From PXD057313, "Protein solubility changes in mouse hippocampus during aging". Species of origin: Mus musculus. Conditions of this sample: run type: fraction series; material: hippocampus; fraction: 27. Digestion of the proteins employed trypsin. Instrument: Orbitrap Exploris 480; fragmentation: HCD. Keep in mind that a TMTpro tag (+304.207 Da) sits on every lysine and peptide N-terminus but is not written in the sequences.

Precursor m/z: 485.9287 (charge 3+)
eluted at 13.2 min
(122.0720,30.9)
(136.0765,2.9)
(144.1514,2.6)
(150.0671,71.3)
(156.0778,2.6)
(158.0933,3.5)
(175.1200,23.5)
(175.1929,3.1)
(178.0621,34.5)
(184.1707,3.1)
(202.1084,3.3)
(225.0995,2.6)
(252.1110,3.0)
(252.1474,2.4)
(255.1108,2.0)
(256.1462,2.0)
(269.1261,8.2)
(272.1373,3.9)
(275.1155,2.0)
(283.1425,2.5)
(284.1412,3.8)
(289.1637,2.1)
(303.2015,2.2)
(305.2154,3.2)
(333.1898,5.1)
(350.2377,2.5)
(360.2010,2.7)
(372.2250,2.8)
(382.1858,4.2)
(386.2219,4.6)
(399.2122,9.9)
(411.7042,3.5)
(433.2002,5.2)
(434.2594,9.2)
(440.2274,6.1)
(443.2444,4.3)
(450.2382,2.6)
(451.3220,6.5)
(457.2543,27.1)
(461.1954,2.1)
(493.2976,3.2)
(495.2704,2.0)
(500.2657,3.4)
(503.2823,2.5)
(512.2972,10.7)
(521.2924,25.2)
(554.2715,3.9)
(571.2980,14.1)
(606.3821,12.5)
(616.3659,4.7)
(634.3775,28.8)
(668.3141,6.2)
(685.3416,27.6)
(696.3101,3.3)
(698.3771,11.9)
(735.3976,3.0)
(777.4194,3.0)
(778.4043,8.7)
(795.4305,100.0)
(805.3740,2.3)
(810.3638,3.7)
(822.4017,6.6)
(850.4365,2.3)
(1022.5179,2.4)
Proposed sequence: ESLHNNPANR
Certainty: 99%
Chemical formula: C54[13C]7H99N19[15N]2O20 | Cleavages seen: 9 of 9 | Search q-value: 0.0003 | Order not shown by the fragments: none
Matched peaks:
(122.0720,30.9) = n/a
(136.0765,2.9) = n/a
(144.1514,2.6) = n/a
(150.0671,71.3) = n/a
(156.0778,2.6) = n/a
(158.0933,3.5) = y1-NH3+
(175.1200,23.5) = y1+
(175.1929,3.1) = n/a
(178.0621,34.5) = n/a
(184.1707,3.1) = n/a
(202.1084,3.3) = n/a
(225.0995,2.6) = n/a
(252.1110,3.0) = n/a
(252.1474,2.4) = n/a
(255.1108,2.0) = n/a
(256.1462,2.0) = n/a
(269.1261,8.2) = n/a
(272.1373,3.9) = y2-NH3+
(275.1155,2.0) = n/a
(283.1425,2.5) = int. NPA
(284.1412,3.8) = n/a
(289.1637,2.1) = y2+
(303.2015,2.2) = n/a
(305.2154,3.2) = whole tag
(333.1898,5.1) = n/a
(350.2377,2.5) = n/a
(360.2010,2.7) = y3+
(372.2250,2.8) = n/a
(382.1858,4.2) = n/a
(386.2219,4.6) = b4++
(399.2122,9.9) = n/a
(411.7042,3.5) = y7++
(433.2002,5.2) = n/a
(434.2594,9.2) = b1+
(440.2274,6.1) = y4-NH3+
(443.2444,4.3) = b5++
(450.2382,2.6) = n/a
(451.3220,6.5) = n/a
(457.2543,27.1) = y4+
(461.1954,2.1) = n/a
(493.2976,3.2) = a2+
(495.2704,2.0) = n/a
(500.2657,3.4) = b6++
(503.2823,2.5) = b2-H2O+
(512.2972,10.7) = n/a
(521.2924,25.2) = b2+
(554.2715,3.9) = y5-NH3+
(571.2980,14.1) = y5+
(606.3821,12.5) = a3+
(616.3659,4.7) = b3-H2O+
(634.3775,28.8) = b3+
(668.3141,6.2) = y6-NH3+
(685.3416,27.6) = y6+
(696.3101,3.3) = n/a
(698.3771,11.9) = n/a
(735.3976,3.0) = n/a
(777.4194,3.0) = n/a
(778.4043,8.7) = n/a
(795.4305,100.0) = n/a
(805.3740,2.3) = y7-NH3+
(810.3638,3.7) = n/a
(822.4017,6.6) = y7+
(850.4365,2.3) = n/a
(1022.5179,2.4) = y9+